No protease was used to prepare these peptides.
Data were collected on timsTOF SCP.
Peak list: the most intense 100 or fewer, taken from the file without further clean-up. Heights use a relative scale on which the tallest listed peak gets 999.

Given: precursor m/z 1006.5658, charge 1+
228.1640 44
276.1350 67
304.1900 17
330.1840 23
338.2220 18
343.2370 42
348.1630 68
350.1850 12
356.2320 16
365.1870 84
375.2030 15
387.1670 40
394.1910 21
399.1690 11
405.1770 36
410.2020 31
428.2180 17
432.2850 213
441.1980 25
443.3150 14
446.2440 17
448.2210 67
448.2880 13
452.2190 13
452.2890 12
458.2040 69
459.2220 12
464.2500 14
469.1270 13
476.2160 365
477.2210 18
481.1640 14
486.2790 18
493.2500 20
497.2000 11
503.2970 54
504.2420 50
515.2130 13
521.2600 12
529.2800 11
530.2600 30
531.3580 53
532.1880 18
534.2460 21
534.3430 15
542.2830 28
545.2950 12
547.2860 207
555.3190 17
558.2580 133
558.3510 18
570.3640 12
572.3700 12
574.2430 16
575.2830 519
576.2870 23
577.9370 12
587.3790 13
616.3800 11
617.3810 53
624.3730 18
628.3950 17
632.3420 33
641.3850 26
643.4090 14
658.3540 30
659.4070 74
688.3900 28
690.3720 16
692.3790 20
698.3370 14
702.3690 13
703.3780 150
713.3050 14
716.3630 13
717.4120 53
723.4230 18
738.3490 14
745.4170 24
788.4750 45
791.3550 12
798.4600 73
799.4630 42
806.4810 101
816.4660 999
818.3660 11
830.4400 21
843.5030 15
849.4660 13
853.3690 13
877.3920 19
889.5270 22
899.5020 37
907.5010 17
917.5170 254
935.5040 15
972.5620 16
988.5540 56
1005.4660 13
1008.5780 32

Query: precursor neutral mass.
1005.559 Da [(m/z − 1.00728) × 1].

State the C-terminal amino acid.
Alanine, symbol A.

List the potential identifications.
AEFQVKITA (confidence 0.99)

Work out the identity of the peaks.
b7 (816.4660); b5 (575.2830); b4 (476.2160); b8 (917.5170); y4 (432.2850); a5 (547.2860); b6 (703.3780); b5-NH3 (558.2580); y7 (806.4810); y6 (659.4070); b7-H2O (798.4600); b4-H2O (458.2040); b3 (348.1630); FQ internal (276.1350); a4 (448.2210); precursor-H2O (988.5540); FQVK internal (503.2970); y5 (531.3580); EFQV internal (504.2420); y7-H2O (788.4750); b7-H2O+i (799.4630); KIT internal (343.2370); EFQ-H2O internal (387.1670); b8-H2O (899.5020); EFQ internal (405.1770); y6-H2O (641.3850); b5+i (576.2870); a8 (889.5270); b4+i (477.2210); y3 (304.1900); QVK internal (356.2320); y8 (935.5040); FQV internal (375.2030)

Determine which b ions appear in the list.
b3, b4, b5, b6, b7 and b8.

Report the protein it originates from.
Activating transcription factor 7-interacting protein 1 (ATF7IP, Q6VMQ6), residues 579 to 587.

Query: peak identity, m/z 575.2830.
At m/z 575.2830: b5, corresponding to the first 5 residues (AEFQV), charge 1+.

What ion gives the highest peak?
Ion b7 is the peak at m/z 816.4660: the first 7 residues (AEFQVKI), charge 1+.